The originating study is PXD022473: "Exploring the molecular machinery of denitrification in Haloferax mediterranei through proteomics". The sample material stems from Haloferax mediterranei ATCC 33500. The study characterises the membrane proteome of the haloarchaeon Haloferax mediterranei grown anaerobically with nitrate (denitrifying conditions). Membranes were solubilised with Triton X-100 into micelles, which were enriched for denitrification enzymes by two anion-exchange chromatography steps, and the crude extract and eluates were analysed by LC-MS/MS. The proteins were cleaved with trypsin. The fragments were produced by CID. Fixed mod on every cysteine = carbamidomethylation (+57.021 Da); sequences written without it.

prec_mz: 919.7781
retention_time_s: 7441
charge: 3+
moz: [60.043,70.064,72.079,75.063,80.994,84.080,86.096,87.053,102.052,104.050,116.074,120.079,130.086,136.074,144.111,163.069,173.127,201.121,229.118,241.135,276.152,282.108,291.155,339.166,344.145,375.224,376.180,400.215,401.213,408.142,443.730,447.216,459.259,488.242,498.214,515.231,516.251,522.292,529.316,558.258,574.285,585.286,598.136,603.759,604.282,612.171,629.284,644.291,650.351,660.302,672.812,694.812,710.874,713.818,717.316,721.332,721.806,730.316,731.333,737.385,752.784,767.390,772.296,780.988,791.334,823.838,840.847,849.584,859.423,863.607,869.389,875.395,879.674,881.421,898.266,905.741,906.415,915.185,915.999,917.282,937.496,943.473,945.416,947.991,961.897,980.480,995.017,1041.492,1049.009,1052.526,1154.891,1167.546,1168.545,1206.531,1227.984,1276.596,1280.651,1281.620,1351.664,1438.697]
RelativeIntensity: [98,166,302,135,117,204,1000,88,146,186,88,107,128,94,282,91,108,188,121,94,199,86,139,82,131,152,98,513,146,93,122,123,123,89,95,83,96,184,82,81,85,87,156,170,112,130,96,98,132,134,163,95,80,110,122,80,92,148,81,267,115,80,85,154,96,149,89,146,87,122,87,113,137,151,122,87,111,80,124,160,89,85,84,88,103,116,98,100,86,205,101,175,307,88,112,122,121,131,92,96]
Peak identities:
y2 +EK	276.15
y3 +V	375.22
y4 +F	522.29
y5 +Q	650.35
y6 +S	737.39
y8 +SL	937.50
y9 +D	1052.53
y10 +D	1167.55
y11 +I	1280.65
y12 +A	1351.66
y13 +S	1438.70
b2 +DL	229.12
b3 +K[Carbamyl]	400.22
b5 +DE	644.29
b7 +YV	906.42
b10 +ENG	1206.53
b10++	603.76
b11++ +L	660.30
y1-NH3	130.09
y14-H2O++	767.39
y19-NH3++	1049.01
b4-NH3	498.21
b12-H2O++	694.81
b17-H2O++	945.42
a2	201.12
internal IDD	344.15
internal DEY	408.14
immonium S	60.04
immonium V	72.08
immonium K-NH3	84.08
immonium L/I	86.10
immonium F	120.08
immonium Y	136.07
Top candidate: DLK[Carbamyl]DEYVENGLSAIDDSLSQFVEK
Estimated confidence: 85%
PTMs: carbamylation on K3 | Chemical formula: C119H185N29O46 | Calculated mass: 2756.3028 Da | Error: +3.5 ppm | Intensity explained: 42% | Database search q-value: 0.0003 | Organism: Haloferax mediterranei | Observed mass: 2756.312 Da